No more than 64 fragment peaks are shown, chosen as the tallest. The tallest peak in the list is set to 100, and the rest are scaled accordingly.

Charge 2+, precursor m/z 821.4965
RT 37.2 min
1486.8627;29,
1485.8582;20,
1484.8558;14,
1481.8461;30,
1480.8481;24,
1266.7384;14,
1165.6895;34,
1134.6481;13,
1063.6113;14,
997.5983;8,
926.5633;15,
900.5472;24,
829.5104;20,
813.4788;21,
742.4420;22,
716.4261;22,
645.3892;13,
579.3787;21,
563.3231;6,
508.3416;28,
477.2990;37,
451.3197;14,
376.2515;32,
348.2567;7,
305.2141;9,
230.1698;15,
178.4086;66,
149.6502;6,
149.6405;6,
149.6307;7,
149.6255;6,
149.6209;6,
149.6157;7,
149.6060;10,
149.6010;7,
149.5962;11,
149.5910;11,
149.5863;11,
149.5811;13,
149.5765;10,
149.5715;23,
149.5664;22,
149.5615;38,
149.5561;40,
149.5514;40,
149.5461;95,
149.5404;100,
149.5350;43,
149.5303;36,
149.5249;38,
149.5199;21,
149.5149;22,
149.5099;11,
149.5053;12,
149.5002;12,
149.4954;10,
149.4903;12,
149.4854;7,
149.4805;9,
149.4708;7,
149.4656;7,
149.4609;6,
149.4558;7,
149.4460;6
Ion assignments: 451.3197: y1 | 508.3416: y2 | 579.3787: y3 | 742.4420: y4 | 813.4788: y5 | 926.5633: y6 | 997.5983: y7 | 1165.6895: y9 | 1266.7384: y10 | 376.2515: b1 | 477.2990: b2 | 645.3892: b4 | 716.4261: b5 | 829.5104: b6 | 900.5472: b7 | 1063.6113: b8 | 1134.6481: b9 | 348.2567: a1 | 305.2141: cleaved tag
Peptide matches:
* (+304.21)-ATPAALAYAGK(+304.21) [firm, 99%]
Formula: C63[13C]14H126N14[15N]4O20; Monoisotopic mass: 1640.9747 Da; Bonds covered: 9 of 10; Protein: Amidophosphoribosyltransferase (PPAT, Q06203); Residues: 328-338; Measured neutral mass: 1640.978 Da; Stretches of unproven order: P3-A4

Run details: Sampled organism(s): Homo sapiens. Experimental condition: strain: HCT116; material: cell lysate; extract: soluble fraction after 48-58 °C heat gradient; multiplexed treatments: water control, O-acetyl-ADP-ribose, ADP-ribose, nicotinamide, NAD, AMP (1 mM each). Digestion of the proteins employed trypsin. Data were collected with HCD fragmentation on Orbitrap Fusion Lumos.